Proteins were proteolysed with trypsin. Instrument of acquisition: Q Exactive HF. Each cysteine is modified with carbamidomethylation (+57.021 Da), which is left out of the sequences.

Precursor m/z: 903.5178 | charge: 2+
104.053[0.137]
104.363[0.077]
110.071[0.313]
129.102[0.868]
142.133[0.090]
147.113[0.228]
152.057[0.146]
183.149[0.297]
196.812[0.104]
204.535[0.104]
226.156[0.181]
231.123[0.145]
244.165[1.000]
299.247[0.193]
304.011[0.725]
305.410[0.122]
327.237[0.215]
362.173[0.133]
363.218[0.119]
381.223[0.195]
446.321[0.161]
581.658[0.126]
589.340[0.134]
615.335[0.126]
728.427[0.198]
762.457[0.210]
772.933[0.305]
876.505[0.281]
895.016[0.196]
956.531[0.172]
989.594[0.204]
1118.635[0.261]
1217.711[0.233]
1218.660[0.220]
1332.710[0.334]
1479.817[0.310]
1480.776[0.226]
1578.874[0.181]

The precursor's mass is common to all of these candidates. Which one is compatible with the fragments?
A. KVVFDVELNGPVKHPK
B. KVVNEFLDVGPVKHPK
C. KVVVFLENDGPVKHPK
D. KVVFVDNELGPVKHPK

The answer is KVVFDVELNGPVKHPK, option A. Per candidate, the matched b and y ions number 13 for A, 7 for B, 7 for C and 9 for D.

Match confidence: confident, 99%
Fragment matches:
- y1, 147.113
- y2, 244.165
- y3, 381.223
- y7, 762.457
- y8, 876.505
- y9, 989.594
- y10, 1118.635
- y11, 1217.711
- y12, 1332.710
- y13, 1479.817
- y14, 1578.874
- b3, 327.237
- b5, 589.340
- y1-H2O, 129.102
- y2-H2O, 226.156
- b14-H2O 2+, 772.933
- a3, 299.247
- precursor-NH3 2+, 895.016
- int VFD, 362.173
- imm H, 110.071